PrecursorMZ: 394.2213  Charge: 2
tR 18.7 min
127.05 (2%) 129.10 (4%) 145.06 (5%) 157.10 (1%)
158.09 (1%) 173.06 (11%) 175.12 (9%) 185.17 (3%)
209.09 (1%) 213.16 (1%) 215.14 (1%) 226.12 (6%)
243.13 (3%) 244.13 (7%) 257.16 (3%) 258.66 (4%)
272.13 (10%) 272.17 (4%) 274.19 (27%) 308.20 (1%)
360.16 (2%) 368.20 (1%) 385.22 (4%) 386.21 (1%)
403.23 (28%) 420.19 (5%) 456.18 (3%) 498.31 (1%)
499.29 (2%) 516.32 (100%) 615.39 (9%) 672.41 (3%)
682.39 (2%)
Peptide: DGVLEVR
Certainty: almost certain
Modifications: none | Precursor mass error: +5.7 ppm | Intensity explained: 90% | Cleavages seen: 6 of 6 | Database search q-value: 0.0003 | Protein match: Hsp20/alpha crystallin family protein (C3Y92_06050, A0A4P6HJQ2) | Position in protein: 129-135 | Neutral mass: 786.428 Da | Residues whose order the peaks leave open: none
Ions assigned:
| m/z | ion |
|---|---|
| 516.32 | y4 |
| 403.23 | y3 |
| 274.19 | y2 |
| 173.06 | b2 |
| 272.13 | b3 |
| 175.12 | y1 |
| 615.39 | y5 |
| 244.13 | a3 |
| 145.06 | a2 |
| 129.10 | int. GV-CO |
| 258.66 | y4(2+) |
| 385.22 | prec-H2O(2+) |
| 257.16 | y2-NH3 |
| 243.13 | int. LE |
| 185.17 | int. VL-CO |
| 672.41 | y6 |
| 499.29 | y4-NH3 |
| 213.16 | int. VL |
| 386.21 | y3-NH3 |
| 157.10 | int. GV |
| 215.14 | int. LE-CO |
| 158.09 | y1-NH3 |
| 308.20 | y5(2+) |
| 498.31 | y4-H2O |

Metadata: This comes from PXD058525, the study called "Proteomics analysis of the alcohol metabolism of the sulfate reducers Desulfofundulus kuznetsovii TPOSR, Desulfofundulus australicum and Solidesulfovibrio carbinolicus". Recorded for this sample: material: cells; genotype: wild type; treatment: electron donor: methanol; dose: 20 mM; medium: sulfate basal medium with cobalt and vitamin B12; time: mid-exponential phase. Proteolysis: trypsin. Fragmentation by HCD; spectra measured on Orbitrap Exploris 480.